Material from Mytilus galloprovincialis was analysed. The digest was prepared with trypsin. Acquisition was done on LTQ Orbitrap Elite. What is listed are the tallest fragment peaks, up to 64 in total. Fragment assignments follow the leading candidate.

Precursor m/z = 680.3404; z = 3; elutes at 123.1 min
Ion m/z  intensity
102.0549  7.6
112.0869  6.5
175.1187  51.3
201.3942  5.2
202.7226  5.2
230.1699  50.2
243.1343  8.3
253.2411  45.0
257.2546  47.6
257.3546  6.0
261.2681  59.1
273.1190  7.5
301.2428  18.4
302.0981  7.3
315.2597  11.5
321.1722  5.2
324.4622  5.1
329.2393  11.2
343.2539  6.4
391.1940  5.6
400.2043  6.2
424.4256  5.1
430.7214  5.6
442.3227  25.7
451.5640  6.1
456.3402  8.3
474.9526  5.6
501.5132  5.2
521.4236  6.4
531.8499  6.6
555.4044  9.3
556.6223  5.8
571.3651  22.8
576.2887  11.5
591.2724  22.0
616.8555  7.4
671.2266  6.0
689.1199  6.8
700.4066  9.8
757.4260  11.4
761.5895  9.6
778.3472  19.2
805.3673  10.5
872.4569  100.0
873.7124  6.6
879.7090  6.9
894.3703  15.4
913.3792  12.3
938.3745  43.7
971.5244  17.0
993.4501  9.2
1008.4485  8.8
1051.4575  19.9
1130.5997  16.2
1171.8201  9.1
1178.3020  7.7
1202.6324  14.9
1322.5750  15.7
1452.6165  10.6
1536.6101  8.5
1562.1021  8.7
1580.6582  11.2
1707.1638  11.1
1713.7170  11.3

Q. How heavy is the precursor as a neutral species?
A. With 1.00728 as the proton mass, (m/z − 1.00728) × 3 = 2037.999 Da.

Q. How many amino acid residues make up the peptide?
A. Residue count: 15.

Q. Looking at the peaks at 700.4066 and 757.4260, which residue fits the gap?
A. The interval measures 57.0194 and matches glycine (G), residue mass 57.0215.

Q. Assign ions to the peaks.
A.
* 102.0549 = E immonium
* 112.0869 = R-NH3 immonium
* 175.1187 = y1+
* 230.1699 = cleaved tag
* 243.1343 = int(IE)
* 273.1190 = y2-NH3+
* 301.2428 = a1+
* 302.0981 = int(EGD)
* 329.2393 = b1+
* 442.3227 = b2+
* 571.3651 = b3+
* 576.2887 = y4-NH3+
* 700.4066 = b4+
* 757.4260 = b5+
* 778.3472 = y6-NH3+
* 872.4569 = b6+
* 938.3745 = y7-NH3+
* 971.5244 = b7+
* 1051.4575 = y8-NH3+
* 1322.5750 = y11-NH3+
* 1580.6582 = y13-NH3+

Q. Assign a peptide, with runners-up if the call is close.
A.
  [TMT6plex]-VIEEGDVLC[Carbamidomethyl]SDRFDR 99%

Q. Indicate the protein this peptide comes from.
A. Uncharacterized protein (MGAL_10B048713, A0A8B6BMQ0), residues 1060 to 1074.

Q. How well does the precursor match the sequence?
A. Theoretical m/z = 680.3404, thus error = +0.1 ppm.

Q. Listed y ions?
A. y1.

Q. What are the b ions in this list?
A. b1, b2, b3, b4, b5, b6 and b7.